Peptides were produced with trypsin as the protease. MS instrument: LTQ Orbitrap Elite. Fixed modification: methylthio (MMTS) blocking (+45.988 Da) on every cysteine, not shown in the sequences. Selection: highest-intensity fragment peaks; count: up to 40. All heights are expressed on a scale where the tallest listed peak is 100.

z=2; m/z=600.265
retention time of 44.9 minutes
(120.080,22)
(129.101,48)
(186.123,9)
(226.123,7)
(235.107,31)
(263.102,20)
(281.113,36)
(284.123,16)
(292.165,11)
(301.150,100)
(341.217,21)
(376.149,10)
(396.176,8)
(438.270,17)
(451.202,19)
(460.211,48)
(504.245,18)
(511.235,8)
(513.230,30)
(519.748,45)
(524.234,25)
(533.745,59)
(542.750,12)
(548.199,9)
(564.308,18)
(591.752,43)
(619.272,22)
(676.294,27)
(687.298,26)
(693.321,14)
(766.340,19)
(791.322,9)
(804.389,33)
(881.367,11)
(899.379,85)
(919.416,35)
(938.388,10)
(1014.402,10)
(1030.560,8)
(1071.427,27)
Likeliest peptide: KGDPDYKDFD (0.99)
PTMs: none
Molecular formula: C53H74N12O20
Bond coverage: 8 of 9
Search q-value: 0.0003
From protein: Ubiquitin-like domain-containing protein (POCTA_138.1.T0160381, A0A8S1STG4)
Ion assignments:
(120.080,22) "imm F"
(129.101,48) "?"
(186.123,9) "b2"
(226.123,7) "?"
(235.107,31) "?"
(263.102,20) "y2-H2O"
(281.113,36) "y2"
(284.123,16) "b3-NH3"
(292.165,11) "YK internal"
(301.150,100) "b3"
(341.217,21) "?"
(376.149,10) "PDY internal"
(396.176,8) "?"
(438.270,17) "?"
(451.202,19) "b8-H2O²⁺"
(460.211,48) "b8²⁺"
(504.245,18) "PDYK internal"
(511.235,8) "?"
(513.230,30) "b5"
(519.748,45) "?"
(524.234,25) "y4"
(533.745,59) "b9²⁺"
(542.750,12) "?"
(548.199,9) "?"
(564.308,18) "?"
(591.752,43) "parent-NH3²⁺"
(619.272,22) "PDYKD internal"
(676.294,27) "b6"
(687.298,26) "y5"
(693.321,14) "?"
(766.340,19) "PDYKDF internal"
(791.322,9) "?"
(804.389,33) "b7"
(881.367,11) "y7-H2O"
(899.379,85) "y7"
(919.416,35) "b8"
(938.388,10) "?"
(1014.402,10) "y8"
(1030.560,8) "?"
(1071.427,27) "y9"